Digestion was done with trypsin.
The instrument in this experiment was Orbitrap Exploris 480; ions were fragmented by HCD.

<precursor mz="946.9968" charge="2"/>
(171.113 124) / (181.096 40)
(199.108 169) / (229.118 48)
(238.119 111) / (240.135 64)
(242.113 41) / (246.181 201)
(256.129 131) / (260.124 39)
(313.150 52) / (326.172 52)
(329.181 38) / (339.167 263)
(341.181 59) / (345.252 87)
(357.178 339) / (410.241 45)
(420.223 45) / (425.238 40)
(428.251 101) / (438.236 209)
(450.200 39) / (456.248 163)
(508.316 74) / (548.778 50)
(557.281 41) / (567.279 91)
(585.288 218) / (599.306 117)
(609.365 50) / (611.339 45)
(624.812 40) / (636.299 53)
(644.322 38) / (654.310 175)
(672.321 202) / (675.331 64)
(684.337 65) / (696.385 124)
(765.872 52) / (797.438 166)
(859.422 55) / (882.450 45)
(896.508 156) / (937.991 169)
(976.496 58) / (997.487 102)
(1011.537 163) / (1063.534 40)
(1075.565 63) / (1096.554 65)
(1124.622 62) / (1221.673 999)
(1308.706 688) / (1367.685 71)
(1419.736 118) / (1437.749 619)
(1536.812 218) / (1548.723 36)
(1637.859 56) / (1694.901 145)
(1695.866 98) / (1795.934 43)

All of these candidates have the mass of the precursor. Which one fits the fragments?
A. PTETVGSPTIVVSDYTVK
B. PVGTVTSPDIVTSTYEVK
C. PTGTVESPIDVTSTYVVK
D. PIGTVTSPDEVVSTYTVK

PTGTVESPIDVTSTYVVK, candidate C.

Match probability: 99%
Assigned peaks: 171.113 (a2), 181.096 (b2-18), 199.108 (b2), 229.118 (VE internal), 238.119 (b3-18), 242.113 (TGT-18 internal), 246.181 (y2), 256.129 (b3), 260.124 (TGT internal), 326.172 (PID internal), 329.181 (a4), 339.167 (b4-18), 345.252 (y3), 357.178 (b4), 425.238 (PIDV internal), 428.251 (a5), 438.236 (b5-18), 456.248 (b5), 508.316 (y4), 567.279 (b6-18), 585.288 (b6), 609.365 (y5), 611.339 (y11^2), 644.322 (a7), 654.310 (b7-18), 672.321 (b7), 696.385 (y6), 797.438 (y7), 882.450 (b9), 896.508 (y8), 937.991 (p-18^2), 997.487 (b10), 1011.537 (y9), 1096.554 (b11), 1124.622 (y10), 1221.673 (y11), 1308.706 (y12), 1367.685 (b14-18), 1419.736 (y13-18), 1437.749 (y13), 1536.812 (y14), 1637.859 (y15), 1694.901 (y16), 1795.934 (y17)